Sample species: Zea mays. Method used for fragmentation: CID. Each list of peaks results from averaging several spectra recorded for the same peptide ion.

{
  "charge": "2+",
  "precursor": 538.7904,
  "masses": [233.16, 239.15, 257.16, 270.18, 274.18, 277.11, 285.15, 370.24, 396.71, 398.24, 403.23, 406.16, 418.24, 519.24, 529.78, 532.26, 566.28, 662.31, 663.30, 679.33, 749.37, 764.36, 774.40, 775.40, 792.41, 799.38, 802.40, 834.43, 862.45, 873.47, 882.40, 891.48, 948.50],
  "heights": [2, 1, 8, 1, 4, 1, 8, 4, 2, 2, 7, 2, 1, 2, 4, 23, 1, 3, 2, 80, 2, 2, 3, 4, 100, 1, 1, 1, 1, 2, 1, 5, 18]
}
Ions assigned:
y2-NH3: 257.16
GVI internal: 270.18
y2: 274.18
FE internal: 277.11
b4: 285.15
a5: 370.24
y6++: 396.71
b5: 398.24
y3: 403.23
FEE internal: 406.16
IFEE internal: 519.24
parent-H2O++: 529.78
y4: 532.26
y5-NH3: 662.31
y5-NH3 iso1: 663.30
y5: 679.33
y6-H2O: 774.40
y6-NH3: 775.40
y6: 792.41
y7-H2O: 873.47
y7: 891.48
y8: 948.50
Proposed peptide: GAGVIFEEVR
Match probability: 99%
Modified residues: none
Formula: C48H77N13O15
Calculated mass: 1075.5662 Da
Order not fixed by the main ion series: G1-A2, V9-R10